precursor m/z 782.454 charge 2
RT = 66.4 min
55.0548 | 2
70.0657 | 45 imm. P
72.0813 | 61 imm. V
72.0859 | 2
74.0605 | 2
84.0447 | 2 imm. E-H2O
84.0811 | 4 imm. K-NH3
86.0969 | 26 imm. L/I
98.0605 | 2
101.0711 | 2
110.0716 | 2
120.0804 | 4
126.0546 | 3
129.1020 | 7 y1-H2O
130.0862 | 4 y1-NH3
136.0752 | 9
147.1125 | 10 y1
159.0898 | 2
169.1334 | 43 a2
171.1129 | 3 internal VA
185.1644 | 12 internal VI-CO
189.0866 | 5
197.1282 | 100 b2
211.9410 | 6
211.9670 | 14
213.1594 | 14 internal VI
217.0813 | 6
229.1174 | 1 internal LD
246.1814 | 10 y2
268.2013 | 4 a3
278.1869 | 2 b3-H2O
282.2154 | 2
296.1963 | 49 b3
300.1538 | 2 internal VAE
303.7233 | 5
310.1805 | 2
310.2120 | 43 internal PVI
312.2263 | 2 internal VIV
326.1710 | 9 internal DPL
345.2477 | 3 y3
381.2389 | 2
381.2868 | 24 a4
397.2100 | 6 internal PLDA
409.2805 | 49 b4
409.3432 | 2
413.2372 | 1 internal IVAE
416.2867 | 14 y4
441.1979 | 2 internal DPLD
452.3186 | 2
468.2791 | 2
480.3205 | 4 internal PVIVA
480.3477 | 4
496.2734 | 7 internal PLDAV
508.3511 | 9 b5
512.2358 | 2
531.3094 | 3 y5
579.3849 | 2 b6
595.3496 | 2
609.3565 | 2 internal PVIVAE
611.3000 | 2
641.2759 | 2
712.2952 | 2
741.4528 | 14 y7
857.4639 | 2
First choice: VPVIVAEDPLDAVVK, probability 99%
Molecular formula: C72H122N16O22
Matched intensity: 87%
Protein: Cell shape-determining protein MreB (mreB, A0ABM9MQR5)
Protein positions: 306-320
Protein's organism: Fructobacillus tropaeoli
Precursor neutral mass: 1562.893 Da

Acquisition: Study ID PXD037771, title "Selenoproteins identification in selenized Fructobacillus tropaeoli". The sample was obtained from Fructobacillus tropaeoli. Experimental condition: strain: CRL 2034; material: cell-free extract; medium: MRSf; time: 24 h growth; extract: size-exclusion chromatography selenium peak fraction, trypsin digest. The peptides come from proteins digested with trypsin. Fragmentation was carried out by HCD, with Q Exactive HF as the instrument.